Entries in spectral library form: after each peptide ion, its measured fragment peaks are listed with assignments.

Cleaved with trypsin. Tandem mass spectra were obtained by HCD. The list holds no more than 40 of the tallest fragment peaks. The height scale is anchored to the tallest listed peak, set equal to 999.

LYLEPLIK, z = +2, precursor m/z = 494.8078
147.113 107 y1
155.081 131
159.092 26
175.119 31
183.149 181 int. PL-CO
211.144 370 int. PL
215.139 54 int. LE-CO
242.186 26 y2-H2O
243.134 116 int. LE
249.134 24
249.160 991 a2
260.197 222 y2
268.166 20
277.154 239 b2
294.182 22
296.234 49
324.227 192 int. PLI
340.185 120 int. LEP
373.281 30 y3
407.266 24
419.201 23
425.276 63
435.263 30
453.270 137 int. LEPL
470.265 26
470.334 999 y4
492.264 27
535.298 122
538.362 19
557.308 54
566.356 69
581.367 142 y5-H2O
599.378 131 y5
616.330 48 b5
621.302 25
712.460 642 y6
721.377 174
729.414 22 b6
834.462 90
875.524 266 y7
P(correct): 99%

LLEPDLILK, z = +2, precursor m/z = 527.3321
147.112 119 y1
175.119 53
187.108 58
187.144 63
197.128 38
199.180 999 a2
201.123 42
205.098 52
209.090 40
213.086 62 int. PD
215.140 50 int. LE-CO
227.175 410 b2
243.095 72
243.133 41 int. LE
260.197 139 y2
300.117 362
300.145 36
324.120 54
326.169 368 int. PDL
373.279 43 y3
409.209 182
411.261 60
437.203 78
439.255 196 int. PDLI
455.214 59 int. LEPD
474.184 43
486.369 46 y4
522.289 48
550.287 43 b5-H2O
568.297 80 b5
636.341 135
698.443 500 y6
733.365 77
735.405 120
747.216 37
809.479 198 y7-H2O
827.488 283 y7
912.325 42
940.573 80 y8
1018.882 52
P(correct): 99%

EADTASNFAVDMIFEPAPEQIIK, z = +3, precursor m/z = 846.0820
141.102 68 int. PA-CO
147.113 62 y1
169.097 88 int. PA
215.103 54 int. VD
227.102 61 int. EP
249.123 62 int. FE-CO
260.197 59 y2
277.118 138 int. FE
355.161 219 int. PEQ
364.220 100 y6²⁺
381.138 53
399.148 51 b4-H2O
448.266 143 y8²⁺
452.177 60
454.193 50
454.266 53
468.244 187 int. PEQI
470.189 60 b5-H2O
472.276 98
488.196 49 b5
501.340 71 y4
523.252 112 int. PAPEQ
581.330 76 int. PEQII
634.284 65
636.341 133
727.434 539 y6
749.421 101
798.472 119 y7
818.330 141 b8-H2O
836.341 120 b8
889.367 78 b9-H2O
890.353 79 b9-NH3
895.524 999 y8
907.378 102 b9
1006.556 55 y9-H2O
1007.580 53
1024.569 111 y9
1121.473 219 b11
1171.637 267 y10
1252.516 83 b12
P(correct): 99%

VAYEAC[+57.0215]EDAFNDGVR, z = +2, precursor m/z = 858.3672
143.118 65 a2
171.112 83 b2
175.119 118 y1
184.887 45
207.112 49 int. AY-CO
235.107 129 int. AY
265.118 122 int. YE-CO
289.155 81
293.113 356 int. YE
331.208 460 y3
334.177 125 b3
364.151 368 int. AYE
402.617 63
417.501 70
463.219 82 b4
476.143 73 int. AC[+57.0215]ED
517.876 69
560.279 123 y5
591.749 77 y10²⁺
673.338 74
707.347 358 y6
740.312 84
778.388 474 y7
893.410 612 y8
910.335 82
1022.449 504 y9
1148.405 101
1182.486 999 y10
1253.527 962 y11
1364.569 99 y12-H2O
1382.566 150 y12
1383.553 242
1546.642 121
P(correct): 99%